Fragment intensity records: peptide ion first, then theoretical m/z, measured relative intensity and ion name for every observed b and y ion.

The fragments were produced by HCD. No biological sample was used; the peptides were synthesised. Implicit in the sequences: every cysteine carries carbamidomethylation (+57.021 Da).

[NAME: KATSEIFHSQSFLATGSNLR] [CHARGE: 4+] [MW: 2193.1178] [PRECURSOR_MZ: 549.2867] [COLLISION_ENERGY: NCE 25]
mz  INTENSITY  Ion
175.119  3  y1
200.139  2  b2
273.653  3  y5 2+
288.203  3  y2
315.676  2  b6 2+
324.177  37  y6 2+
359.696  5  y7 2+
402.246  10  y3
406.203  3  b11 3+
455.226  2  b12 3+
457.740  5  b8 2+
489.278  28  y4
492.921  3  b13 3+
516.600  3  b14 3+
517.262  2  b5
546.299  100  y5
550.282  5  b15 3+
565.285  8  b10 2+
597.317  3  y11 2+
608.801  57  b11 2+
630.346  8  b6
647.347  77  y6
682.336  95  b12 2+
689.348  48  y19 3+
718.384  38  y7
738.878  87  b13 2+
774.396  62  b14 2+
777.414  3  b7
831.468  7  y8
853.431  3  b16 2+

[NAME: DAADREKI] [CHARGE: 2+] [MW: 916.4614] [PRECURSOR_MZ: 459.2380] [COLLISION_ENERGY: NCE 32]
mz  INTENSITY  Ion
132.102  20  y1
187.071  62  b2
258.108  6  b3
260.197  7  y2
273.174  3  y4 2+
366.206  19  y6 2+
373.135  3  b4
401.725  26  y7 2+
545.341  16  y4
658.279  12  b6
660.367  34  y5
731.405  100  y6
786.374  30  b7
802.442  9  y7

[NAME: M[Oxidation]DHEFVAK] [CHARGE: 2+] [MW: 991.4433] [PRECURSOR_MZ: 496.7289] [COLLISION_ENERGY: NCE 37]
mz  INTENSITY  Ion
147.113  100  y1
218.150  82  y2
263.070  9  b2
317.218  12  y3
338.623  3  b5 2+
365.698  39  y6 2+
400.129  24  b3
423.211  15  y7 2+
464.287  19  y4
529.171  53  b4
593.329  24  y5
676.240  74  b5
730.388  20  y6
775.308  28  b6
845.415  9  y7

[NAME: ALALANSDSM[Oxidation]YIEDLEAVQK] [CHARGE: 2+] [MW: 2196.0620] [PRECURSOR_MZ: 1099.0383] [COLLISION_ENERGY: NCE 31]
mz  INTENSITY  Ion
147.113  5  y1
185.128  49  b2
256.166  100  b3
275.171  21  y2
369.250  21  b4
374.240  14  y3
440.287  9  b5
445.277  29  y4
554.330  2  b6
574.320  16  y5
641.362  3  b7
687.404  15  y6
756.389  1  b8
802.430  14  y7
931.473  23  y8
990.456  2  b10
1044.557  13  y9
1153.519  1  b11
1207.620  11  y10
1354.656  3  y11
1441.688  6  y12
1556.715  5  y13
1643.747  5  y14
1757.790  6  y15
1828.827  4  y16

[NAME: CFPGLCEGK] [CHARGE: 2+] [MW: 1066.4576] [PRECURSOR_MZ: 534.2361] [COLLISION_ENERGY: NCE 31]
mz  INTENSITY  Ion
147.113  2  y1
204.134  2  y2
308.106  13  b2
333.177  1  y3
380.687  25  y7 2+
405.159  1  b3
454.221  1  y8 2+
493.208  6  y4
606.292  3  y5
663.313  11  y6
760.366  100  y7
907.434  1  y8

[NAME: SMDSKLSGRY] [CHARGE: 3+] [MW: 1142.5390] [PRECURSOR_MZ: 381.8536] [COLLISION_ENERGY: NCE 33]
mz  INTENSITY  Ion
182.081  2  y1
219.080  6  b2
334.107  3  b3
362.211  14  y6 2+
395.204  13  y3
405.727  15  y7 2+
463.241  16  y8 2+
482.236  90  y4
528.761  4  y9 2+
595.320  100  y5
723.415  10  y6
810.447  6  y7
925.474  3  y8

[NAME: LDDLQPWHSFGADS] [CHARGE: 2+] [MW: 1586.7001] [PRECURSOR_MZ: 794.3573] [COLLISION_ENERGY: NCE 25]
mz  INTENSITY  Ion
106.050  2  y1
221.077  12  y2
229.118  11  b2
344.145  44  b3
349.135  3  y4
457.229  22  b4
583.236  2  y6
585.288  32  b5
648.804  2  b11 2+
684.323  7  b12 2+
720.295  9  y7
741.836  8  b13 2+
906.374  2  y8
1003.427  100  y9
1005.479  5  b8
1131.485  8  y10
1239.579  7  b10
1296.601  4  b11
1359.596  2  y12
1367.638  2  b12

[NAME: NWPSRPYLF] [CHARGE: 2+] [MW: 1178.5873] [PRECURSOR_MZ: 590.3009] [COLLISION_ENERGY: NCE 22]
mz  INTENSITY  Ion
166.086  6  y1
279.170  1  y2
301.130  30  b2
440.240  9  y7 2+
507.761  3  b8 2+
533.279  4  y8 2+
539.286  2  y4
641.315  2  b5
782.420  2  y6
879.472  100  y7
901.432  1  b7
1014.516  3  b8

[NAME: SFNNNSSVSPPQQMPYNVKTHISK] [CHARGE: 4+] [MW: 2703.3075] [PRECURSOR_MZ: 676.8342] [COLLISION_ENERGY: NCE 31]
mz  INTENSITY  Ion
147.113  17  y1
234.145  21  y2
235.108  12  b2
347.229  7  y3
349.151  4  b3
463.194  3  b4
484.288  6  y4
557.628  14  y14 3+
577.237  10  b5
585.336  17  y5
589.979  100  y15 3+
593.833  17  y10 2+
618.989  6  y16 3+
659.353  14  y11 2+
664.269  5  b6
713.430  15  y6
723.382  8  y12 2+
787.411  5  y13 2+
835.938  47  y14 2+
850.369  5  b8
884.464  48  y15 2+
926.542  8  y8
927.980  15  y16 2+
937.401  3  b9
1089.605  3  y9
1186.658  25  y10
1317.698  6  y11
1445.757  4  y12

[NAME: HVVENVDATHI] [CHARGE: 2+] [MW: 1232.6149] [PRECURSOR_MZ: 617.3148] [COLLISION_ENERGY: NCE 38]
mz  INTENSITY  Ion
132.102  15  y1
237.135  100  b2
269.161  75  y2
336.203  16  b3
370.208  19  y3
441.246  13  y4
465.246  9  b4
483.238  35  b9 2+
551.767  12  b10 2+
556.273  7  y5
579.289  21  b5
655.341  7  y6
678.357  8  b6
793.384  20  b7
864.421  7  b8
997.495  18  y9

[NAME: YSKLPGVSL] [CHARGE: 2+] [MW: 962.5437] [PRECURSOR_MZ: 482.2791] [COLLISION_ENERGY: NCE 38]
mz  INTENSITY  Ion
132.102  80  y1
219.134  100  y2
251.103  6  b2
318.202  2  y3
375.224  1  y4
379.198  11  b3
472.277  42  y5
492.282  32  b4
585.361  4  y6
646.356  12  b6
713.456  3  y7
745.424  4  b7
800.488  3  y8

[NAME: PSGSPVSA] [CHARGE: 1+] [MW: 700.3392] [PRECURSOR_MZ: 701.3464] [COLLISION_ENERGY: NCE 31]
mz  INTENSITY  Ion
177.087  5  y2
185.092  8  b2
242.114  14  b3
276.155  4  y3
329.146  68  b4
373.208  100  y4
426.198  23  b5
525.267  37  b6
612.299  15  b7

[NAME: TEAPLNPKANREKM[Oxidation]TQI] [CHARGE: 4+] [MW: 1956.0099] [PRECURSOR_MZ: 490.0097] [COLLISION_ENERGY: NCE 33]
mz  INTENSITY  Ion
132.102  14  y1
231.098  100  b2
260.160  3  y2
302.135  10  b3
361.208  3  y3
444.575  5  y11 3+
482.589  8  y12 3+
512.271  3  b5
518.266  2  y8 2+
520.284  6  y13 3+
532.944  8  b14 3+
552.635  76  y14 3+
553.785  3  y9 2+
576.314  48  y15 3+
609.312  2  b16 3+
617.832  5  y10 2+
619.328  2  y16 3+
636.339  2  y5
666.359  43  y11 2+
723.380  24  y12 2+
725.394  2  b13 2+
779.922  16  y13 2+
798.912  6  b14 2+
828.448  11  y14 2+
1106.562  2  y9